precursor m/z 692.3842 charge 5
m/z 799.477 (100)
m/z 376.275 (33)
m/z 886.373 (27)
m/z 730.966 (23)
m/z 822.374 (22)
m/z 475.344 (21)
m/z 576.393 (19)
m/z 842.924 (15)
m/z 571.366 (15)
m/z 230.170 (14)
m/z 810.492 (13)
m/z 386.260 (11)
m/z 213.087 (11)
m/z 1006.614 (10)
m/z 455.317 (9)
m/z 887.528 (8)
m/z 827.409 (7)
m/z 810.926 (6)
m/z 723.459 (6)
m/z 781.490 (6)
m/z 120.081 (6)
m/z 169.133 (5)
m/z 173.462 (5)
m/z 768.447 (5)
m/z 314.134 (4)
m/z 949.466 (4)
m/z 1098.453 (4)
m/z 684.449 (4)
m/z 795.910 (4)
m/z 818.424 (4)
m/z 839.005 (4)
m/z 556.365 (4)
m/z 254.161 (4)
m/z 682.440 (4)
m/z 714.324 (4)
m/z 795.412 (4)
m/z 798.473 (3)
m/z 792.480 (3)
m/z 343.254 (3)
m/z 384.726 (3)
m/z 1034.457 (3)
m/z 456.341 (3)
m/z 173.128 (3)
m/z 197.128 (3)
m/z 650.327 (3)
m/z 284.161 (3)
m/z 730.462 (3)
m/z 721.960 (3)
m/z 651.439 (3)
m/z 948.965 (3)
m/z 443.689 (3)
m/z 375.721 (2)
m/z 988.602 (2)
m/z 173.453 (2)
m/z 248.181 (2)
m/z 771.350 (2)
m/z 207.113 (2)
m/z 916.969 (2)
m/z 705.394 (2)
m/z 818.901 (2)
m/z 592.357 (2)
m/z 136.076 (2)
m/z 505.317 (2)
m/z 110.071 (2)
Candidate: (+229.16)-LLDLDPRPTM(+15.99)DGDPDTPK(+229.16)PVSFTVK(+229.16) 99%
PTMs: a TMT 6/10/11-plex tag on the N-terminus, oxidation on M10, a TMT 6/10/11-plex tag on K18 and a TMT 6/10/11-plex tag on K25
Formula: C146[13C]12H256N33[15N]3O47S
Mass error: +1.8 ppm
Share of listed intensity explained: 73%
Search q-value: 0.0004
Protein: Cathelicidin antimicrobial peptide (CAMP, P49913)
Protein positions: 58-82
Precursor neutral mass: 3456.885 Da
Peaks accounted for: y1 376.28, y2 475.34, y3 576.39, y4 723.46, y5 810.49, y7 1006.61, y8++ 682.44, y9++ 730.97, y10++ 781.49, y11++ 839.01, y12++ 887.53, b1 343.25, b2 456.34, b3 571.37, b4 684.45, b5 799.48, b13++ 842.92, b15++ 948.97, y5-H2O 792.48, y7-H2O 988.60, y9-H2O++ 721.96, int PV-CO 169.13, int PV 197.13, int DP 213.09, int PR 254.16, int PVS 284.16, int PDT 314.13, int PK(+229.16) 455.32, int TPK(+229.16) 556.37, int PK(+229.16)PV 651.44, int PRPTM(+15.99)D 714.32, int PDTPK(+229.16) 768.45, imm. F 120.08, tag ion 230.17, b15++ 13C 949.47

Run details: organism=Homo sapiens. The peptides come from proteins digested with trypsin. Fragmentation: HCD; instrument: Orbitrap Fusion.